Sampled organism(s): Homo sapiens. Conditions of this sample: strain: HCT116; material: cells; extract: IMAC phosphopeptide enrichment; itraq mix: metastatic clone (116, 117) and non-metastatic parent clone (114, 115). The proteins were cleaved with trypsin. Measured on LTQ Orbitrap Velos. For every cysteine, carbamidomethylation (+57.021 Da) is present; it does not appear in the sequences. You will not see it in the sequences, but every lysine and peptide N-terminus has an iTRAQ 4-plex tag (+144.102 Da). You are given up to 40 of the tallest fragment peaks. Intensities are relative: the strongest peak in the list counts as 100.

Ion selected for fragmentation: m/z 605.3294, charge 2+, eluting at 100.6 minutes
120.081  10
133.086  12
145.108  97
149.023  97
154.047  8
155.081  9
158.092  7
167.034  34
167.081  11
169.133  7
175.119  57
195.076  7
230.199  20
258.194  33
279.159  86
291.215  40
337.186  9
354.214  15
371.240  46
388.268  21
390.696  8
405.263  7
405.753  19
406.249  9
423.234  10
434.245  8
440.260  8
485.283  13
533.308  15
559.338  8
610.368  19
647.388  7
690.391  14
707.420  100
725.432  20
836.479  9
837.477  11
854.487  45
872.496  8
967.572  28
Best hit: IFPGLS[Phospho]PVR
Est. probability: 99%
PTMs: phosphorylation on S6
Chemical formula: C51[13C]3H89N13[15N]O15P
Theoretical neutral mass: 1208.6440 Da
Matched intensity: 48%
Taxon: Homo sapiens
Observed mass: 1208.644 Da
Fragment annotation:
120.081  immonium F
145.108  intact tag
158.092  y1-NH3
175.119  y1
230.199  a1
258.194  b1
354.214  y3-NH3
371.240  y3
405.263  b2
440.260  y4-H3PO4
559.338  b4
610.368  y6-H3PO4
707.420  y7-H3PO4
854.487  y8-H3PO4